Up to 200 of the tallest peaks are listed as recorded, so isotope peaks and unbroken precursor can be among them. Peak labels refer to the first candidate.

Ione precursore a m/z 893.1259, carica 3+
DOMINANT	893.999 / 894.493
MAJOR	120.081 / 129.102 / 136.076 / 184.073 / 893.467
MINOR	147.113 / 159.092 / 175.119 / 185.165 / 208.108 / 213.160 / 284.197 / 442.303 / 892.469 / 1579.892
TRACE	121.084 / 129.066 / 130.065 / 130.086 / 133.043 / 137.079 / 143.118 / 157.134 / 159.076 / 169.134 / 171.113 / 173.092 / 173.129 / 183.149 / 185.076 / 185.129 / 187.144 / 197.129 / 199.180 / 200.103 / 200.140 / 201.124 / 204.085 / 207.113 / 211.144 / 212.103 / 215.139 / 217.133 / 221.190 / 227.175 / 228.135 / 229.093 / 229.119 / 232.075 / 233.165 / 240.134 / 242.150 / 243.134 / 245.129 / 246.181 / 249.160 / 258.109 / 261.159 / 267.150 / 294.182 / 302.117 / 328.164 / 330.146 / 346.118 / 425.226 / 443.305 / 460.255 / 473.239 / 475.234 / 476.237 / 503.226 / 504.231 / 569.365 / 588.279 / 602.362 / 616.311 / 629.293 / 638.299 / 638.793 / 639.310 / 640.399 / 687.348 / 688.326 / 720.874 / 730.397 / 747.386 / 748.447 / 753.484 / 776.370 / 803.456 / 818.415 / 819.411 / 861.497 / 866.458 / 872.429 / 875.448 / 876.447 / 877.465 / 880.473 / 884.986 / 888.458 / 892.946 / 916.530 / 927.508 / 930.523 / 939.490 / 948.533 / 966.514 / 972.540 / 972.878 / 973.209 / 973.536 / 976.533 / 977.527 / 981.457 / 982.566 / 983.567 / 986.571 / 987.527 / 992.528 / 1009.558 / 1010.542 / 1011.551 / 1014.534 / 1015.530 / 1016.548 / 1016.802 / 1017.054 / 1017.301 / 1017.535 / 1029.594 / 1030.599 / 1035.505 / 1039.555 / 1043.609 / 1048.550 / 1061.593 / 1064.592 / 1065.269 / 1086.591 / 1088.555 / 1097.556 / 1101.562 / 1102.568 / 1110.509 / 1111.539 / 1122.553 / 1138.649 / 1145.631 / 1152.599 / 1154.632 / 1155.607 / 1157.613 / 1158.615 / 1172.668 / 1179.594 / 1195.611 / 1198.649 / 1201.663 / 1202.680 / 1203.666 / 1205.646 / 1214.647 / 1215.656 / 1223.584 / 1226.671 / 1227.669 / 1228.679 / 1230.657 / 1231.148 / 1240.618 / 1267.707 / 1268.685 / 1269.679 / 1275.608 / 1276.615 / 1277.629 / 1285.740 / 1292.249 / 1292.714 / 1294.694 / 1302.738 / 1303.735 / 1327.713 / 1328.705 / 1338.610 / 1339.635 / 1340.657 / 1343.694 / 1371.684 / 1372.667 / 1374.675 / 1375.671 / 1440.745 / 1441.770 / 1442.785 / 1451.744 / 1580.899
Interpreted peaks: 147.11 y1, 294.18 y2, 425.23 y3, 588.28 y4, 687.35 y5, 981.46 y7, 1110.51 y8, 1223.58 y9, 1338.61 y10, 569.37 b5, 640.40 b6, 753.48 b7, 982.57 b9, 1226.67 b11, 129.10 y1-H2O, 130.09 y1-NH3, 211.14 b2-NH3, 1061.59 b10-H2O, 284.20 int. IVA, 473.24 int. DPFI, 120.08 imm(F), 136.08 imm(Y), 121.08 imm(F) isotope, 137.08 imm(Y) isotope, 983.57 b9 isotope, 1227.67 b11 isotope, 1228.68 b11 2nd isotope
Plausible peptides:
  KVEIVAINDPFIDLEYMVYMFK [good, 90%]
PTMs: none | Molecular formula: C127H193N25O34S2 | Monoisotopic mass: 2676.3583 Da | Measured neutral mass: 2676.356 Da | Residues the ladder does not order: K1-V5, N8-D9, P10-F11, Y16-M17

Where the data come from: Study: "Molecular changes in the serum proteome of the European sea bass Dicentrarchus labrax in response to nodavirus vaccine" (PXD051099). In terms of species, the sample is from Dicentrarchus labrax. The sample: material: blood serum. The sample was digested using trypsin. Instrument = Orbitrap Exploris 480.